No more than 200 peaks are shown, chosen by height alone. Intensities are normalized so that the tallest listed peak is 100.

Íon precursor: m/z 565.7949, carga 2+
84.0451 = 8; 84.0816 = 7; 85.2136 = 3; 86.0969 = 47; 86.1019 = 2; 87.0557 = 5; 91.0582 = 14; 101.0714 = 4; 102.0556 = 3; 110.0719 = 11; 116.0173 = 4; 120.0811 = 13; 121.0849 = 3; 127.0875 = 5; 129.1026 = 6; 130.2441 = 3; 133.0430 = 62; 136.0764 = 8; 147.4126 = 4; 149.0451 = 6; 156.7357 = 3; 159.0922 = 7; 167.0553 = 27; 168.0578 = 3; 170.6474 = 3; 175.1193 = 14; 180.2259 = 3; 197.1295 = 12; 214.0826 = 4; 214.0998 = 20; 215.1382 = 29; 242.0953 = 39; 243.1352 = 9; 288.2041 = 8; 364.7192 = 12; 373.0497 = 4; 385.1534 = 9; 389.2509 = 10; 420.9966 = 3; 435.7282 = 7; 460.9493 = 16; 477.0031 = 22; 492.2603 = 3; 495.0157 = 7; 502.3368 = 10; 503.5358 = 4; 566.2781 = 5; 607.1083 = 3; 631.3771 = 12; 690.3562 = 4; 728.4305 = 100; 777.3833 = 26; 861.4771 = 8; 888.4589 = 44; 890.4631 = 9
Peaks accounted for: 175.1193 [y1+ +R], 288.2041 [y2+ +I], 389.2509 [y3+ +T], 502.3368 [y4+ +L], 631.3771 [y5+ +E], 728.4305 [y6+ +P], 364.7192 [y6++], 888.4589 [y7+ +C(cam)], 243.1352 [b2+ +EI], 435.7282 [y7-H2O++], 385.1534 [b3-H2O+], 102.0556 [a1+], 215.1382 [a2+], 84.0451 [immonium E-H2O], 86.0969 [immonium L/I], 133.0430 [immonium C(cam)]
Best hit: EIC(cam)PELTIR - confident
Modified residues: carbamidomethylation on C3
Formula: C48H83N13O16S
Calculated monoisotopic mass: 1129.5801 Da
Error: -4.3 ppm
Intensity explained: 54%
Species: Pseudomonas aeruginosa
Neutral mass: 1129.575 Da

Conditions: The sample material stems from Pseudomonas aeruginosa BWHPSA046. Experimental condition: strain: PAO1; material: total cell lysate; extract: streptavidin enrichment of desthiobiotin-clicked proteins. Digestion enzyme: trypsin. Note that the instrument was Q Exactive Plus. Fragment m/z values are singly charged equivalents where a charge could be assigned, and as recorded otherwise.